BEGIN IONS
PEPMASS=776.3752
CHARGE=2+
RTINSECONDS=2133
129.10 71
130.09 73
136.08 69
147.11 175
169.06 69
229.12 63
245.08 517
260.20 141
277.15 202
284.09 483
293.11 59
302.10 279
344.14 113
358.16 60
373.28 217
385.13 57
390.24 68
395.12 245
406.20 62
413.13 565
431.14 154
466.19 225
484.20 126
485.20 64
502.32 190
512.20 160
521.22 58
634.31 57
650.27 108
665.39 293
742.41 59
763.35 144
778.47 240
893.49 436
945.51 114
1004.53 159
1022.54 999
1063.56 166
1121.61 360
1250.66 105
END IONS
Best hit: EGDEVEDLYELLK
Conf.: confident, 99%
Modifications: none
Theoretical neutral mass: 1550.7352 Da
Intensity explained: 82%
Cleavages seen: 10 of 12
Protein match: Diphthine--ammonia ligase (DPH6, Q7L8W6)
Residues: 89-101
Marked peaks: 1022.54 y8 | 413.13 b4-H2O | 245.08 int(DE) | 284.09 b3-H2O | 893.49 y7 | 1121.61 y9 | 665.39 y5 | 302.10 b3 | 778.47 y6 | 373.28 y3 | 277.15 int(LY) | 502.32 y4 | 147.11 y1 | 512.20 b5-H2O | 1004.53 y8-H2O | 431.14 b4 | 260.20 y2 | 344.14 int(DEV) | 1250.66 y10 | 130.09 y1-NH3 | 129.10 y1-H2O | 136.08 Imm-Y | 169.06 b2-H2O | 229.12 int(EV) | 406.20 int(LYE) | 358.16 int(EVE) | 293.11 int(YE) | 521.22 int(EDLY)

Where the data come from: The sample was taken from Homo sapiens. Experimental condition: run type: fraction series; strain: Hep3B; material: cells; health: hepatocellular carcinoma; method: Q Exactive, data-dependent LC-MS/MS; fraction: fraction 22. Fragmentation | HCD.